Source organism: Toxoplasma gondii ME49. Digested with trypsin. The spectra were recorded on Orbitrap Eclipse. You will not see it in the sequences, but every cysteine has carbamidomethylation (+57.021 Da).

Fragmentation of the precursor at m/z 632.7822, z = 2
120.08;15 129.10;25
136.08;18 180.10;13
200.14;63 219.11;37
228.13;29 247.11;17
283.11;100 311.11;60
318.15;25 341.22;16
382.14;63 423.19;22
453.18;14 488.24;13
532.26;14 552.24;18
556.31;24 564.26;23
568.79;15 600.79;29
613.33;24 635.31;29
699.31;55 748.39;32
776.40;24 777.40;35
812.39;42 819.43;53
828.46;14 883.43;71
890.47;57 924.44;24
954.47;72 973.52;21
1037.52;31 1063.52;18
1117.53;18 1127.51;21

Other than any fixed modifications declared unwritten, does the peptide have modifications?
Yes, it bears oxidation on M1 and oxidation on M8.

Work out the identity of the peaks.
283.11	a2
954.47	y8
883.43	y7
382.14	b3
311.11	b2
890.47	y8-CH4SO
699.31	y5
819.43	y7-CH4SO
812.39	y6
748.39	y6-CH4SO
600.79	precursor-CH4SO^2
635.31	y5-CH4SO
318.15	b3-CH4SO
129.10	y1-H2O
423.19	y3
552.24	y4
136.08	imm Y
1117.53	y9
247.11	b2-CH4SO
120.08	imm F
453.18	b4

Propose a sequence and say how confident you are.
M(ox)YAALFEM(ox)EK
Conf.: 0.99

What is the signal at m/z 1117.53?
The identity of the m/z 1117.53 peak is y9: the last 9 residues (YAALFEMEK), charge 1+.

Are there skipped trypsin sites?
The peptide contains none.

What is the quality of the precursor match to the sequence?
theoretical_mz=632.7831; error=-1.3 ppm.

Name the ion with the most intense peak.
For m/z 283.11, the assignment is a2: the first 2 residues (MY), charge 1+, minus CO.